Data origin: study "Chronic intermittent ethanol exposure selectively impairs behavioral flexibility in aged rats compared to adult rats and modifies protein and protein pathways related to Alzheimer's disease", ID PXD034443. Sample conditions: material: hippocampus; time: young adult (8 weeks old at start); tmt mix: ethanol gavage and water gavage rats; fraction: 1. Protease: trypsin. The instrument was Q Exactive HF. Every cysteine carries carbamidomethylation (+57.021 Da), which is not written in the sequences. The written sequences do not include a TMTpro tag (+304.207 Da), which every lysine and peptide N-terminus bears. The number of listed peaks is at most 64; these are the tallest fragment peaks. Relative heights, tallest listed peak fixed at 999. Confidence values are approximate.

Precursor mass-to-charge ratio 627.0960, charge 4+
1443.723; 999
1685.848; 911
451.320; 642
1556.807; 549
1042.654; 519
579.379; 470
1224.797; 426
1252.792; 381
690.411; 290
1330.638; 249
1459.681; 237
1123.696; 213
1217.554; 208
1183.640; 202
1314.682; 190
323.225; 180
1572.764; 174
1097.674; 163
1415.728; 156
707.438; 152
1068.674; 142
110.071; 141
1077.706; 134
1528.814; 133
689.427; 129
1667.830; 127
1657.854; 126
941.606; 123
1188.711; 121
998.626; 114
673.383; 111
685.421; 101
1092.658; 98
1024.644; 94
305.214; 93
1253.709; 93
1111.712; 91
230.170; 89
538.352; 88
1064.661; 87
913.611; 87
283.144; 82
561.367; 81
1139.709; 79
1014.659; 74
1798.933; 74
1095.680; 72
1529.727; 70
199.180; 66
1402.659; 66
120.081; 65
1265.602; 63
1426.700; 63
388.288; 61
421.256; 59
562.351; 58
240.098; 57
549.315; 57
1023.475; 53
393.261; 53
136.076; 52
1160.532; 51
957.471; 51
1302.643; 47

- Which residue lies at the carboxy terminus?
  Lysine, K.

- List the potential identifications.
    LLGHQQSDMELEIQQK (confident)

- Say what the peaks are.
  y1 = 451.32, y2 = 579.38, y3 = 707.44, b8 = 1183.64, b9 = 1314.68, b10 = 1443.72, b11 = 1556.81, b12 = 1685.85, b13 = 1798.93, y2-18 = 561.37, y2-17 = 562.35, y3-18 = 689.43, y3-17 = 690.41, b10-17 = 1426.70, b12-18 = 1667.83, a10 = 1415.73, a11 = 1528.81, a12 = 1657.85, imm. H = 110.07, intact tag = 305.21

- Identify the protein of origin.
  Isoleucine--tRNA ligase, mitochondrial (Iars2, A0A0G2K261), residues 75 to 90 (not unique: other genes encoding it, 1).

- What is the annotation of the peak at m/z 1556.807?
  m/z 1556.807: b11, the first 11 residues (LLGHQQSDMEL), charge 1+.

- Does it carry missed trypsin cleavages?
  None.